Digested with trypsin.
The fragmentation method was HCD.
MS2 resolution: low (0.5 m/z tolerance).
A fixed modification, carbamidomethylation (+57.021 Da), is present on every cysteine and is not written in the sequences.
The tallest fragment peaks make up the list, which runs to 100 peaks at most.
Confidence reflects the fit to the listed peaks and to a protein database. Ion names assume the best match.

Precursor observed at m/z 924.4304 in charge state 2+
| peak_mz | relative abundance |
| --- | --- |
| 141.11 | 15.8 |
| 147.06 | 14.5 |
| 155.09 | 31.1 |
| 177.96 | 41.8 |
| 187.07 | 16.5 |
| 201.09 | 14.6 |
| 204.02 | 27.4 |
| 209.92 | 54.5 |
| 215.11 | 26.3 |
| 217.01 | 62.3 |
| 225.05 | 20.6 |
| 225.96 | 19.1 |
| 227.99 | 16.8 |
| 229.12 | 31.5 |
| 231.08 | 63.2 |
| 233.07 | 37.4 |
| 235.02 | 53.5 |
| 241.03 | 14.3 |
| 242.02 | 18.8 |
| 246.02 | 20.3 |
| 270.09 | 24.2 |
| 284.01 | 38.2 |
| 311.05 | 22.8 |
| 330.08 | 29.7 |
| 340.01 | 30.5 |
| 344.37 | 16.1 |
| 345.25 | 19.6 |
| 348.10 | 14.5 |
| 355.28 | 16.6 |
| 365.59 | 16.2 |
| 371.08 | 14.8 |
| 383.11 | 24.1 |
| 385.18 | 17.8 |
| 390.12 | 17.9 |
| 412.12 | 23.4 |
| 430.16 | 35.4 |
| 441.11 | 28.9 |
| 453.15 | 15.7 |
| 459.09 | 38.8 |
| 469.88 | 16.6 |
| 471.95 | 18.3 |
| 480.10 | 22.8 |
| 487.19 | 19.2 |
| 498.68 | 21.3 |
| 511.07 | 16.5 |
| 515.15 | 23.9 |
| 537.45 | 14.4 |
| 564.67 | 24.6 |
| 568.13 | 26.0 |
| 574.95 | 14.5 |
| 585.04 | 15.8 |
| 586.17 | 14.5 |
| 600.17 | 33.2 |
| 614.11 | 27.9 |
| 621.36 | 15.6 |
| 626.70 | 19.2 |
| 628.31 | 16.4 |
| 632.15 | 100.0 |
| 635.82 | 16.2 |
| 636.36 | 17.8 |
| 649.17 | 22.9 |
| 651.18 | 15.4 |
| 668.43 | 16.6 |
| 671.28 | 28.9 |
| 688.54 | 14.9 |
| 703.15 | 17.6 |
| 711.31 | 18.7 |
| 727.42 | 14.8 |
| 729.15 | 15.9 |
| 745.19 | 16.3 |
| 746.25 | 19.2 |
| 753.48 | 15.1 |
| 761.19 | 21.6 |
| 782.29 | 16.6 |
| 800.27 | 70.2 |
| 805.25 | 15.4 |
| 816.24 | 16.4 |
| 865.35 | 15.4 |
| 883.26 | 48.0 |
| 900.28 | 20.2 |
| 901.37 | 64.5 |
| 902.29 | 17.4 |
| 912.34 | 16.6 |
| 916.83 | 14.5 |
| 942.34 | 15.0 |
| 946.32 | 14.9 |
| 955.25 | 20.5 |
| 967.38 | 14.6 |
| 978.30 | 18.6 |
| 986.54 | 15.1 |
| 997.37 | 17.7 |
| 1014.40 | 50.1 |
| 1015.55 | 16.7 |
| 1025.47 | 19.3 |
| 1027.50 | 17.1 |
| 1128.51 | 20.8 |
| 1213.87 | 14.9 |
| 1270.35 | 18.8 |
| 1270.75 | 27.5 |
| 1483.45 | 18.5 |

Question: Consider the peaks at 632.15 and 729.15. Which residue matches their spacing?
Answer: The observed gap, 97.00, agrees with the residue mass of proline (P), 97.05.

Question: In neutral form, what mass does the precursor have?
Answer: Take the m/z, subtract 1.00728, multiply what remains by 2, and you get 1846.846 Da.

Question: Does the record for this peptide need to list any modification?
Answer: No, none.

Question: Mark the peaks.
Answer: 235.02 y2, 348.10 y3, 649.17 y6, 430.16 b4, 632.15 b6, 729.15 b7, 800.27 b8, 901.37 b9, 1014.40 b10, 1128.51 b11, 600.17 b12^2, 217.01 y2-H2O, 330.08 y3-H2O, 284.01 b3-NH3, 412.12 b4-H2O, 614.11 b6-H2O, 711.31 b7-H2O, 782.29 b8-H2O, 883.26 b9-H2O, 997.37 b10-NH3, 902.29 b9 iso1, 1015.55 b10 iso1

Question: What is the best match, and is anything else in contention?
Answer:
- GDKESDPATINAATELDT: 0.99

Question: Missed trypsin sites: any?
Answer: The chain stayed uncut after K3, which makes 1.

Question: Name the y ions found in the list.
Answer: y2, y3 and y6.

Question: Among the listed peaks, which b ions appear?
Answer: b4, b6, b7, b8, b9, b10, b11 and b12.